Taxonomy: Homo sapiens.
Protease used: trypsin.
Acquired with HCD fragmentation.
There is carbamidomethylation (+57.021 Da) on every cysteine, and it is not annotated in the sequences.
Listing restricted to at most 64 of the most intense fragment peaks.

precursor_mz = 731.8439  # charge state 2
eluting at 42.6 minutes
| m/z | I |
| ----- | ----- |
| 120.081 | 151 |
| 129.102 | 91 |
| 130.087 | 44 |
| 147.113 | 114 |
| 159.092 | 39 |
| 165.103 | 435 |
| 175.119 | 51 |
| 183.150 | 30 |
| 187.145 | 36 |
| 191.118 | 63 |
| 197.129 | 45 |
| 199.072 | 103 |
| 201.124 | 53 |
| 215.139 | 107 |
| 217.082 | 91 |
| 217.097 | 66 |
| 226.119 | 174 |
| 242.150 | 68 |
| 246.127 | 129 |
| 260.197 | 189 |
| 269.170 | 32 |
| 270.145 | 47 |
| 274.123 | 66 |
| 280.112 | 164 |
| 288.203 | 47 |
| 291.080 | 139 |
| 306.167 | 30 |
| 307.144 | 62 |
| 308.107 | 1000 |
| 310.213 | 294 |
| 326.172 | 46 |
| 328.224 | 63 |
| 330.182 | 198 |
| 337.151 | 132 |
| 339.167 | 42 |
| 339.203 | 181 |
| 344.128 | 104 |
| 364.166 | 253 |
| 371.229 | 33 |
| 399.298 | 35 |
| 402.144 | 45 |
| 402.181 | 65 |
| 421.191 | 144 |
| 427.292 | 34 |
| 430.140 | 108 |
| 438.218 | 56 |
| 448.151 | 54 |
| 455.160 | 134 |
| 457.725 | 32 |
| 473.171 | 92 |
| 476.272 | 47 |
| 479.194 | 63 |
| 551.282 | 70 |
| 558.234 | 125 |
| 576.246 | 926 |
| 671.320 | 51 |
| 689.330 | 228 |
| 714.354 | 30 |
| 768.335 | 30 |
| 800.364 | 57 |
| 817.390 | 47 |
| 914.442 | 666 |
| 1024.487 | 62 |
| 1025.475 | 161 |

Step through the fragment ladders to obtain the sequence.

For the precursor at m/z 731.8439 in charge state 2+, the neutral mass is 1461.673 Da.

Take water plus a proton (19.018) as the start and read the y series from the C-terminus:
y1 147.113: +128.095 = K
y2 307.144: +160.031 = C(+57.02)
y3 364.166: +57.022 = G
y4 479.194: +115.028 = D
y5 576.246: +97.052 = P
y6 689.330: +113.084 = L/I
y7 817.390: +128.060 = Q
y8 914.442: +97.052 = P
Interval from the last y ion to the full peptide (MH+): 548.24 = a stretch that the mass alone does not identify

We read the b series from the N-terminus, starting from a proton (1.007):
b2 308.107: +307.100 = possibly C(+57.02) + F
b3 421.191: +113.084 = L/I

Given the precursor mass, the b ion at 421.191 and the y ion at 914.442 break bonds that are 128.05 apart: Q

These singly charged ions give only part of the sequence: [307.100]LQPQLPDGCK. Each L may be isoleucine.

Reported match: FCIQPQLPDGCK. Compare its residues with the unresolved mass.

Gap 307.100 -> FC(cam) (307.099)
Calculated mass 1461.674 Da; observed 1461.673 Da.

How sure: very high
Annotated peaks: {"b2": 308.107, "y5": 576.246, "y8": 914.442, "y3": 364.166, "y6": 689.330, "internal IQP": 339.203, "internal QP": 226.119, "a2": 280.112, "y9-NH3": 1025.475, "imm. F": 120.081, "b3": 421.191, "internal CI-CO": 246.127, "y5-H2O": 558.234, "y1": 147.113, "internal PDGC": 430.140, "y1-H2O": 129.102, "internal PQLPD": 551.282, "internal IQ": 242.150, "internal CI": 274.123, "internal CIQ": 402.181, "y4": 479.194, "y9-H2O": 1024.487, "y2": 307.144, "y7-NH3": 800.364, "y6-H2O": 671.320, "y7": 817.390, "internal LPD": 326.172, "y1-NH3": 130.087, "y8++": 457.725}